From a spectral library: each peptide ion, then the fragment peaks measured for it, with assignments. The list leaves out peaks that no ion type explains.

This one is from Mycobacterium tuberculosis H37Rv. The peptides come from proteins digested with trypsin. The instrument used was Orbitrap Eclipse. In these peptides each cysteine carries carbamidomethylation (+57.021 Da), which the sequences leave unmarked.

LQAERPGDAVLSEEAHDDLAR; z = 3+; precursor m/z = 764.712
1) mz=110.071 h=16 annotation=H immonium
2) mz=175.119 h=34 annotation=y1
3) mz=217.082 h=10 annotation=int(SE)
4) mz=225.124 h=11 annotation=b2-NH3
5) mz=242.150 h=34 annotation=b2
6) mz=359.241 h=43 annotation=y3
7) mz=363.681 h=62 annotation=y6++
8) mz=399.200 h=23 annotation=y7++
9) mz=434.221 h=9 annotation=b8++
10) mz=454.716 h=12 annotation=y8-H2O++
11) mz=463.723 h=10 annotation=y8++
12) mz=469.740 h=43 annotation=b9++
13) mz=474.269 h=42 annotation=y4
14) mz=519.271 h=28 annotation=b10++
15) mz=528.242 h=10 annotation=y9++
16) mz=571.760 h=34 annotation=y10++
17) mz=589.296 h=62 annotation=y5
18) mz=598.332 h=13 annotation=b5
19) mz=628.301 h=22 annotation=y11++
20) mz=713.353 h=8 annotation=y13++
21) mz=726.356 h=83 annotation=y6
22) mz=758.714 h=14 annotation=precursor-H2O+++
23) mz=759.045 h=23 annotation=precursor-NH3+++
24) mz=797.394 h=78 annotation=y7
25) mz=867.435 h=57 annotation=b8
26) mz=908.424 h=10 annotation=y8-H2O
27) mz=926.436 h=53 annotation=y8
28) mz=938.471 h=73 annotation=b9
29) mz=967.455 h=17 annotation=b18++
30) mz=1009.546 h=33 annotation=a10
31) mz=1017.489 h=9 annotation=y19-NH3++
32) mz=1025.996 h=48 annotation=y19++
33) mz=1037.536 h=92 annotation=b10
34) mz=1055.480 h=39 annotation=y9
35) mz=1124.503 h=8 annotation=y10-H2O
36) mz=1142.510 h=100 annotation=y10
37) mz=1150.625 h=35 annotation=b11
38) mz=1219.642 h=8 annotation=b12-H2O
39) mz=1255.596 h=38 annotation=y11
40) mz=1366.700 h=10 annotation=b13
Confidence: secure, 99%